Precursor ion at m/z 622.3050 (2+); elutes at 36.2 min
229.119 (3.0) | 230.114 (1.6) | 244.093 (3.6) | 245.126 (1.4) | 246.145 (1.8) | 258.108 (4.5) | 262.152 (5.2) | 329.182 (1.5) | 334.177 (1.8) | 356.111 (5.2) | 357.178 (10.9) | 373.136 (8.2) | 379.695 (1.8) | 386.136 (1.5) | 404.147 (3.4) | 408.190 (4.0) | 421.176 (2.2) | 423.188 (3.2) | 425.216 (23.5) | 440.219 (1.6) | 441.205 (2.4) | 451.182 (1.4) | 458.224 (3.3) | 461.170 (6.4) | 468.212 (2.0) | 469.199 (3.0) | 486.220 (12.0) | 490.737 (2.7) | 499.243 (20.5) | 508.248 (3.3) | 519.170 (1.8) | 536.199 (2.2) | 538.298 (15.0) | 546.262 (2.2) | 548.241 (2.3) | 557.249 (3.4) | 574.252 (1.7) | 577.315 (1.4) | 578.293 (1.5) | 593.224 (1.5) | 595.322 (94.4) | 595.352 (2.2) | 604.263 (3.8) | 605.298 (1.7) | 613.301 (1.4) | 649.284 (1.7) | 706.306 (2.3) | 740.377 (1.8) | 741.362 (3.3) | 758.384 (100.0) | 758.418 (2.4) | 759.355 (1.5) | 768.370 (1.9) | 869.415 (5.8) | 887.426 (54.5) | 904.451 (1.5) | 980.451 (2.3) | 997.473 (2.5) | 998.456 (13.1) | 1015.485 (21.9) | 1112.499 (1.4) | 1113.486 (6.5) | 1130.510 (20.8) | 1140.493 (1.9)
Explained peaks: 262.152 y_2 +SR, 425.216 y_3 +Y, 538.298 y_4 +L, 595.322 y_5 +G, 758.384 y_6 +Y, 379.695 y_6(2+), 887.426 y_7 +E, 1015.485 y_8 +Q, 508.248 y_8(2+), 1130.510 y_9 +D, 229.119 b_2 +LD, 357.178 b_3 +Q, 486.220 b_4 +E, 649.284 b_5 +Y, 706.306 b_6 +G, 245.126 y_2-17, 408.190 y_3-17, 577.315 y_5-18, 578.293 y_5-17, 740.377 y_6-18, 741.362 y_6-17, 869.415 y_7-18, 997.473 y_8-18, 998.456 y_8-17, 499.243 y_8-18(2+), 1112.499 y_9-18, 1113.486 y_9-17, 557.249 y_9-17(2+), 468.212 b_4-18, 469.199 b_4-17, 329.182 a_3, 458.224 a_4, 613.301 prec-18(2+), 230.114 internal QE-28, 244.093 internal DQ, 258.108 internal QE, 334.177 internal YGL, 373.136 internal DQE, 421.176 internal QEY, 536.199 internal DQEY
Interpretation: LDQEYGLYSR
Assignment confidence: 99%
Modified residues: none
Elemental formula: C55H82N14O19
Monoisotopic mass: 1242.5881 Da
Share of listed intensity explained: 89%
From protein: Uncharacterized protein (EDS130_LOCUS1404, A0A813N7G5)
Observed mass: 1242.595 Da

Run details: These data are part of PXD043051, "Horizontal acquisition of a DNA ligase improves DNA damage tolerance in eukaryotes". Sample species: Adineta vaga. Sample conditions: material: whole animal soluble protein extract. Digestion protease: trypsin. Analysis was carried out on timsTOF Pro.